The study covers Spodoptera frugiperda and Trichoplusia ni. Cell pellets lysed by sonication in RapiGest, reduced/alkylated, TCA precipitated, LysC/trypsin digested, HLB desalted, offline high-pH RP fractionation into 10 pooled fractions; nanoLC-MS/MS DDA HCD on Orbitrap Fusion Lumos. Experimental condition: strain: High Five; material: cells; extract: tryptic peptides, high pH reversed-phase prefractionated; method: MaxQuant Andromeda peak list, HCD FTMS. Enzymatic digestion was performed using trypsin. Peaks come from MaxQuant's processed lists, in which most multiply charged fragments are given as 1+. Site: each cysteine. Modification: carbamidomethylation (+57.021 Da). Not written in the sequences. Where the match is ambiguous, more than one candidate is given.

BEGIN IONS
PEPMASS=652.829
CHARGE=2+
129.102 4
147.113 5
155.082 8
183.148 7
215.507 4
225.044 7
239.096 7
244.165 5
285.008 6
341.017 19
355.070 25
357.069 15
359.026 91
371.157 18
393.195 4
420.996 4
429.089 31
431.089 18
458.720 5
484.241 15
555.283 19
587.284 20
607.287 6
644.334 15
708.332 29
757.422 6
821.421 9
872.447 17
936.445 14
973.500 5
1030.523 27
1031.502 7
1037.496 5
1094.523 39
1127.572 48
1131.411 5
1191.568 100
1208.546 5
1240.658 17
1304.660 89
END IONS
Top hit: LPGTDITDVAM[Oxidation]R - 99%
Mods: oxidation on M11; Chemical formula: C54H93N15O20S; Calculated monoisotopic mass: 1303.6442 Da; Intensity explained: 61%; Backbone bonds with an ion: 8 of 11; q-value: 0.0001; Neutral mass: 1303.643 Da; Residues the ladder does not order: D8-V9, A10-R12
Marked peaks: a2 183.148; int PGTD 371.157; y3 393.195; b5 484.241; y11-H2O^2+ 587.284; y5 607.287; y6-CH4SO 644.334; y6 708.332; y7-CH4SO 757.422; y7 821.421; y8-CH4SO 872.447; y8 936.445; y9-CH4SO 973.500; y10-CH4SO 1030.523; y9 1037.496; y10 1094.523; y11-CH4SO 1127.572; y11 1191.568; p 1304.660